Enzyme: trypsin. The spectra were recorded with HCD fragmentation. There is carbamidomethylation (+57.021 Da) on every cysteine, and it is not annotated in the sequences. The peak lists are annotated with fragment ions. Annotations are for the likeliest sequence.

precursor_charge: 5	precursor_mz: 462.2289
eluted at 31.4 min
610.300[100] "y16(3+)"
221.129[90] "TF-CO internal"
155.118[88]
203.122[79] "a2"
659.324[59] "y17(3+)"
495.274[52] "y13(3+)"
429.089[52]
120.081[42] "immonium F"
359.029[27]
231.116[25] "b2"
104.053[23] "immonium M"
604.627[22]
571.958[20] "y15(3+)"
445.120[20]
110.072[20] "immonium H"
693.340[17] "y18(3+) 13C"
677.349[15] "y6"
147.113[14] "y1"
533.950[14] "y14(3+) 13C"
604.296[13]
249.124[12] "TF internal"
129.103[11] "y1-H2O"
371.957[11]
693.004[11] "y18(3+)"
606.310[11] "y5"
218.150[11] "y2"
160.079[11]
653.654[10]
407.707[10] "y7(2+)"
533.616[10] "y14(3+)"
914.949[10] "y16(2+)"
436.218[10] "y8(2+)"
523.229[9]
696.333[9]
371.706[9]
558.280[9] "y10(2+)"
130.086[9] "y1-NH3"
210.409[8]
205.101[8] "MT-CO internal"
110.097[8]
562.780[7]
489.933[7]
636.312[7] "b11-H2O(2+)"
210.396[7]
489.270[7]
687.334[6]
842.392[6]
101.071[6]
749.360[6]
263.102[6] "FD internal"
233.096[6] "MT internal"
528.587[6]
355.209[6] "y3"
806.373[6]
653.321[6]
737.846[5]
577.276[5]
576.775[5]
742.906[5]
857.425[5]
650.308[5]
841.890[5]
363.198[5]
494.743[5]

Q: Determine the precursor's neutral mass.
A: By the relation M = (m/z − 1.00728) × 5, M is 2306.108 Da.

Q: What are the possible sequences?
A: VMTFDDDIRVPFGHAHNHAK - 99%

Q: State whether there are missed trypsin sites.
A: Cleavage did not occur after R9; the total is 1.